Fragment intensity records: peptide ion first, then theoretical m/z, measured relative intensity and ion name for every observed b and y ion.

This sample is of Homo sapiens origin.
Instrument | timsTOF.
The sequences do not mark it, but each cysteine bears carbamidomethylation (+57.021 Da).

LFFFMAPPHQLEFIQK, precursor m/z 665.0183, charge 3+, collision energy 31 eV
261.160 51 b2
388.255 77 y3
535.324 46 y4
570.314 73 y9++
618.840 100 y10++
654.359 56 y11++
686.337 51 b5
719.879 38 y12++
793.413 34 y13++
866.948 54 y14++
940.482 78 y15++
1042.568 63 y8
1139.621 17 y9
1307.711 24 y11

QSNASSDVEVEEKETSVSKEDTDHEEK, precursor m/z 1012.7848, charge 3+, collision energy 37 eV
330.141 32 b3
542.257 52 y4
1002.401 23 y8
1059.987 48 y18++
1124.509 41 y19++
1217.528 6 y10
1318.588 100 y23++

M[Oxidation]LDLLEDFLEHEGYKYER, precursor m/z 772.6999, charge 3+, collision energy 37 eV
261.127 39 b2
376.154 100 b3
489.238 30 b4
595.320 58 y4
602.322 21 b5
605.778 12 y9++
662.320 42 y10++
751.348 64 b12++
758.383 22 y5
793.368 44 y12++
815.405 25 y6
846.391 28 b7
857.889 43 y13++
914.431 36 y14++
944.447 25 y7
970.973 32 y15++
1028.487 39 y16++
1081.506 24 y8
1085.029 25 y17++
1210.549 16 y9